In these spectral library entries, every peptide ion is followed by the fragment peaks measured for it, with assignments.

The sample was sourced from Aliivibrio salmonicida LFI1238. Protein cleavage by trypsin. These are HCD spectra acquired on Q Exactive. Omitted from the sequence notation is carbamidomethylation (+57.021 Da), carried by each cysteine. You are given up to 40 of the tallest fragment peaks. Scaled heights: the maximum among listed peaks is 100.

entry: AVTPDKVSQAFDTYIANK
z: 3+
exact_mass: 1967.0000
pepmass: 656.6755
peaks:
- [136.076, 51, "Imm-Y"]
- [143.118, 75, "a2+"]
- [147.113, 31, "y1+"]
- [171.113, 59, "b2+"]
- [183.149, 11]
- [187.108, 12]
- [201.123, 100]
- [207.113, 12]
- [223.108, 97]
- [226.119, 17]
- [229.118, 61]
- [235.108, 21]
- [241.082, 11]
- [244.093, 34]
- [244.129, 16, "y2-NH3+"]
- [251.103, 15]
- [261.156, 20, "y2+"]
- [272.160, 19, "b3+"]
- [315.166, 19, "y3-NH3+"]
- [332.193, 33, "y3+"]
- [341.182, 16, "PDK internal"]
- [376.186, 15]
- [440.250, 13, "PDKV internal"]
- [445.277, 15, "y4+"]
- [456.282, 17]
- [456.783, 17]
- [511.299, 14]
- [543.309, 12]
- [573.326, 34]
- [608.341, 12, "y5+"]
- [624.382, 13]
- [695.420, 40]
- [709.391, 14, "y6+"]
- [824.415, 23, "y7+"]
- [851.512, 32]
- [911.557, 50]
- [938.542, 58]
- [969.468, 17]
- [971.482, 19, "y8+"]
- [1085.611, 19]
Match confidence: 99%

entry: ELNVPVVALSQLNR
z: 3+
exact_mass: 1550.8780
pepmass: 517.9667
peaks:
- [110.072, 17]
- [120.081, 59]
- [129.102, 40]
- [130.086, 15]
- [133.086, 16]
- [136.076, 30]
- [143.118, 16, "VA-CO internal"]
- [147.113, 23]
- [157.133, 43, "AL-CO internal"]
- [169.133, 47, "VP-CO internal"]
- [171.113, 15, "VA internal"]
- [173.128, 34, "LS-CO internal"]
- [175.119, 49, "y1+"]
- [185.128, 26, "AL internal"]
- [186.124, 22]
- [187.144, 16]
- [197.128, 75, "VP internal"]
- [200.139, 26, "LN-CO internal"]
- [201.123, 30, "LS internal"]
- [204.134, 16]
- [215.139, 37, "a2+"]
- [225.123, 21, "b2-H2O+"]
- [228.134, 20, "LN internal"]
- [289.162, 17, "y2+"]
- [296.197, 25, "VPV internal"]
- [299.062, 41]
- [311.171, 14, "NVP internal"]
- [339.166, 58, "b3-H2O+"]
- [357.176, 26, "b3+"]
- [367.234, 15, "PVVA internal"]
- [402.245, 31, "y3+"]
- [410.239, 20, "NVPV internal"]
- [438.235, 18, "b4-H2O+"]
- [456.245, 24, "b4+"]
- [530.304, 27, "y4+"]
- [617.336, 100, "y5+"]
- [652.366, 19, "b6+"]
- [730.420, 39, "y6+"]
- [801.457, 49, "y7+"]
- [900.525, 27, "y8+"]
Match confidence: 99%